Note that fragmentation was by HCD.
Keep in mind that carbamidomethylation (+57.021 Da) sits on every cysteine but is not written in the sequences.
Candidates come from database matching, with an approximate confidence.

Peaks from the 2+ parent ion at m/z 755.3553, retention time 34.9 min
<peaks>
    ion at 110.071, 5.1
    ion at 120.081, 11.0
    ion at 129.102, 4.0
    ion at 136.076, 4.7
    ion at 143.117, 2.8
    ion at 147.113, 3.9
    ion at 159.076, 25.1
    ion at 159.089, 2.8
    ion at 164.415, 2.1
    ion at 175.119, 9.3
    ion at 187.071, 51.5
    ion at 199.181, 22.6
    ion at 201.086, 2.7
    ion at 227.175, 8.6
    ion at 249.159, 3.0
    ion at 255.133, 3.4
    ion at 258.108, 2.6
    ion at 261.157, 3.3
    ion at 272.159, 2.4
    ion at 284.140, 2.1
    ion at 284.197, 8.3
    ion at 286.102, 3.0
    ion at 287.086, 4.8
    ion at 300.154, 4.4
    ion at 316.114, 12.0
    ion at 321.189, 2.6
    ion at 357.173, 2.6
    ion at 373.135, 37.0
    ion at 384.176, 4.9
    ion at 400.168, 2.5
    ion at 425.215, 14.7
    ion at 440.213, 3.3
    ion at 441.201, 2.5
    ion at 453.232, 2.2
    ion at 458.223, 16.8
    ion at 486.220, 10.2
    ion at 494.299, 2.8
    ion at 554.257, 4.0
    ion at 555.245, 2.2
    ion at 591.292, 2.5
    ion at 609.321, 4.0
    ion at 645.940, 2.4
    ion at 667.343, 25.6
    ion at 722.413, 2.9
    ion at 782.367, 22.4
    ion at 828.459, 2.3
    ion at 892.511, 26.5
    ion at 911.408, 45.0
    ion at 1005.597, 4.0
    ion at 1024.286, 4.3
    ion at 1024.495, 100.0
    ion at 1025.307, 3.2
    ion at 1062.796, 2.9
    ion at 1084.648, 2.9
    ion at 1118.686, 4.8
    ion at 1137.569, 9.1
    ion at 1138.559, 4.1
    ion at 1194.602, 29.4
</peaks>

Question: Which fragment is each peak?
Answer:
- y1 +R, 175.12
- y3 +SY, 425.22
- y4 +Q(+0.98), 554.26
- y5 +L, 667.34
- y6 +D, 782.37
- y7 +E, 911.41
- y8 +L, 1024.50
- y9 +I, 1137.57
- y10 +G, 1194.60
- b2 +DA, 187.07
- b3 +E, 316.11
- b4 +G, 373.14
- b5 +I, 486.22
- a2, 159.08
- a5, 458.22
- internal-IL-CO, 199.18
- internal-AE, 201.09
- internal-IL, 227.18
- internal-AEG, 258.11
- internal-GIL, 284.20
- internal-EGI, 300.15
- Y immonium, 136.08

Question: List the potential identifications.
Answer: DAEGILEDLQ(+0.98)SYR
Assignment confidence: secure, 99%

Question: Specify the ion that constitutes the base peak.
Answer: mz=1024.495; ion=y8; description=the last 8 residues (LEDLQSYR), charge 1+

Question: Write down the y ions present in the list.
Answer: y1, y3, y4, y5, y6, y7, y8, y9 and y10.